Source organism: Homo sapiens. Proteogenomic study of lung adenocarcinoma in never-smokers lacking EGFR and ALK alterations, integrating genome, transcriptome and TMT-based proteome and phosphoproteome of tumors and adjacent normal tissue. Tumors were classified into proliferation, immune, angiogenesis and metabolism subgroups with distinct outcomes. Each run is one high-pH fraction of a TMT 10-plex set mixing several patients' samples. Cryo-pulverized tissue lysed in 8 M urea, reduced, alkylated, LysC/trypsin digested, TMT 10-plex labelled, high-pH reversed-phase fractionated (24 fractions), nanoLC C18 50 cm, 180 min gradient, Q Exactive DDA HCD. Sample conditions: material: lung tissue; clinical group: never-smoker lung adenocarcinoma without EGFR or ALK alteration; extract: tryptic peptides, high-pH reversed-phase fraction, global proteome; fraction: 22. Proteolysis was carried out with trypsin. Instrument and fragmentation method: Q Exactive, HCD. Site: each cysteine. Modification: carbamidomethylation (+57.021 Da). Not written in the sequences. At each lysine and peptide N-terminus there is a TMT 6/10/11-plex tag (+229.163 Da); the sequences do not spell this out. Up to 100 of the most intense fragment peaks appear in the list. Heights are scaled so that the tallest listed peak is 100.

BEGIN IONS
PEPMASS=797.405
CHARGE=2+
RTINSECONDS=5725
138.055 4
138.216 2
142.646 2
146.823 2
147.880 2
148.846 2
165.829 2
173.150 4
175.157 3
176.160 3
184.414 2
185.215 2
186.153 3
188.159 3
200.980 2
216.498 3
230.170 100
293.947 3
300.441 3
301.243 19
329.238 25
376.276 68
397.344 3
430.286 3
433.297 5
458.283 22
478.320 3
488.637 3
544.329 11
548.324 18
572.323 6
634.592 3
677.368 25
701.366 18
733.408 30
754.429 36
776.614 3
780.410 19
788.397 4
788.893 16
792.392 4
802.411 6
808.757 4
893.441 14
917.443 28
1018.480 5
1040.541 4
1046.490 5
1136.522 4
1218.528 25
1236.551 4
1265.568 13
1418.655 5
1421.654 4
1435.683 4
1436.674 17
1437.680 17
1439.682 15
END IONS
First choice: VENETDEGDK
Confidence: 99%
Alternative assignments: none
PTMs: only the fixed ones
Elemental formula: C60[13C]8H110N14[15N]2O27
Matched intensity: 65%
Bond coverage: 8 of 9
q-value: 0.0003
Protein match: SWI/SNF complex subunit SMARCC1 (SMARCC1, Q92922)
Location: 797-806
Taxon: Homo sapiens
Order not fixed by the main ion series: G8-D9
Peaks accounted for: y1 = 376.28, y3 = 548.32, y4 = 677.37, y5 = 792.39, y6 = 893.44, y8 = 1136.52, y9 = 1265.57, b1 = 329.24, b2 = 458.28, b3 = 572.32, b4 = 701.37, b5 = 802.41, b6 = 917.44, b7 = 1046.49, b9 = 1218.53, a1 = 301.24, a2 = 430.29, a3 = 544.33, prec-H2O++ = 788.40, prec-NH3++ = 788.89, whole tag = 230.17